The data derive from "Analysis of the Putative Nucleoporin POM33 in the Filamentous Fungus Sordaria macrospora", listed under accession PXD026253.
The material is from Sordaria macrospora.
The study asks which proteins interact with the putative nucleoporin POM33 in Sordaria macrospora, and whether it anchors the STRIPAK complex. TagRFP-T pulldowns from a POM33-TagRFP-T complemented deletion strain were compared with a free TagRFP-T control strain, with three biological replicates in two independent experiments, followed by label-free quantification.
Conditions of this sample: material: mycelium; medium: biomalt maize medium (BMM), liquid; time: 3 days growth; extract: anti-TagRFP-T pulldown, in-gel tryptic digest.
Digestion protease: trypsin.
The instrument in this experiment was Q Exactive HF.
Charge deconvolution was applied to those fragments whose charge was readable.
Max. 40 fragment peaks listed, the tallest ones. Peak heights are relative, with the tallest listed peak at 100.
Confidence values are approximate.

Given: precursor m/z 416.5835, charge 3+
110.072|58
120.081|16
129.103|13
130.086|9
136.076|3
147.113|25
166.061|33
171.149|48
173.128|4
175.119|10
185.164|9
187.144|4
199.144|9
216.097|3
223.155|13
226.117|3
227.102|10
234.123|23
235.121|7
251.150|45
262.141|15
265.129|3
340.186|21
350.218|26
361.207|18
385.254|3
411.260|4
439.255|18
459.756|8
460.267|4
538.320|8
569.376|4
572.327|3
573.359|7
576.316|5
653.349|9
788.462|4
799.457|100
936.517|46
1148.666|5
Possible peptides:
#1 VVIHPELVVDK | 0.99
PTMs: none | Calculated monoisotopic mass: 1246.7285 Da | Precursor mass error: +0.1 ppm | Intensity explained: 80% | Bonds covered: 9 of 10 | From protein: Endoplasmic reticulum-Golgi intermediate compartment protein (SMACR_04901, A0A8S8ZLH8) | Residues: 52-62 | Observed mass: 1246.729 Da | Residues the ladder does not order: P5-E6
Assignments:
110.072 imm. H
129.103 y1-H2O
130.086 y1-NH3
147.113 y1
171.149 a2
199.144 b2
223.155 internal-IH-CO
227.102 internal-PE
235.121 internal-HP
251.150 internal-IH
262.141 y2
340.186 internal-PEL
350.218 internal-VIH
361.207 y3
439.255 internal-PELV
459.756 y8-H2O 2+
538.320 internal-PELVV
573.359 y5
653.349 internal-PELVVD
788.462 b7
799.457 y7
936.517 y8
1148.666 y10